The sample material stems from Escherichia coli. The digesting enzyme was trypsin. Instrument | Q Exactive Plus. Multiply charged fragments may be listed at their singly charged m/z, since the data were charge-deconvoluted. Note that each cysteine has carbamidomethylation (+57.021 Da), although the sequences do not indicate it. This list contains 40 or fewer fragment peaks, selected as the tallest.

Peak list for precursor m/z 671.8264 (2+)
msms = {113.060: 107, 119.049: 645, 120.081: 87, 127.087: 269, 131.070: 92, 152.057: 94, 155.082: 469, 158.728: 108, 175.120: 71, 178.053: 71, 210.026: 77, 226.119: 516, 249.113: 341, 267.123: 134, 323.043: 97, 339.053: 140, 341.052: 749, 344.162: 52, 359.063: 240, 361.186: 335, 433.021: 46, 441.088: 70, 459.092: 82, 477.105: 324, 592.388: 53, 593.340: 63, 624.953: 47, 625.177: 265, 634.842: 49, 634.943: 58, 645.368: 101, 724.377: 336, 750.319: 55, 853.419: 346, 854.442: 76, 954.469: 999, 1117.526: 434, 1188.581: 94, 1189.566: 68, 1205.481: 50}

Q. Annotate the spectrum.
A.
175.120	y1 +R
593.340	y5
724.377	y6 +M
853.419	y7 +E
954.469	y8 +T
1117.526	y9 +Y
1188.581	y10 +A
155.082	b2 +GP
226.119	b3 +A
750.319	b7
127.087	a2
120.081	Imm-F

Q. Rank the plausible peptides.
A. GPAYTEMSLFAR, 99%

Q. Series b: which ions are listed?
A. b2, b3 and b7.